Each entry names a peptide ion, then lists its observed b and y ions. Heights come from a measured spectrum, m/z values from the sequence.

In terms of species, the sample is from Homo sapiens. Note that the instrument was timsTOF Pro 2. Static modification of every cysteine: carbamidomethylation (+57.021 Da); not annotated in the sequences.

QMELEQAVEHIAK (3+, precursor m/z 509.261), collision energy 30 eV
218.150 38 y2
331.234 39 y3
384.224 63 y7++
389.149 44 b3
448.253 77 y8++
468.293 100 y4
502.233 53 b4
512.775 58 y9++
569.317 19 y10++
597.336 87 y5
631.276 39 b5
633.838 62 y11++
696.404 62 y6
699.358 62 y12++
759.334 63 b6
767.441 82 y7
830.371 49 b7
895.500 52 y8
929.440 29 b8
1024.542 33 y9
1137.626 33 y10

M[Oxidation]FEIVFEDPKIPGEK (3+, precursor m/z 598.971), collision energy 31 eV
295.111 34 b2
333.177 41 y3
384.734 66 y7++
424.154 100 b3
430.230 39 y4
537.238 34 b4
543.314 24 y5
580.303 42 y10++
629.838 46 y11++
636.306 19 b5
671.409 32 y6
686.380 41 y12++
750.901 29 y13++
768.461 48 y7
783.375 18 b6
824.435 51 y14++
883.488 32 y8
912.417 35 b7
1012.531 29 y9
1027.444 14 b8
1159.599 30 y10

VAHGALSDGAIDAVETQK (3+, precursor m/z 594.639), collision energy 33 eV
275.171 28 y2
302.669 28 y5++
376.219 54 y3
404.701 49 b9++
436.230 20 b5
440.220 44 b10++
452.243 31 y8++
505.262 17 y4
549.314 16 b6
554.275 31 b12++
604.330 37 y5
636.346 17 b7
675.367 42 y6
751.373 20 b8
790.394 100 y7
808.395 23 b9
879.432 96 b10
903.478 9 y8
992.516 8 b11
1107.543 15 b12
1178.580 15 b13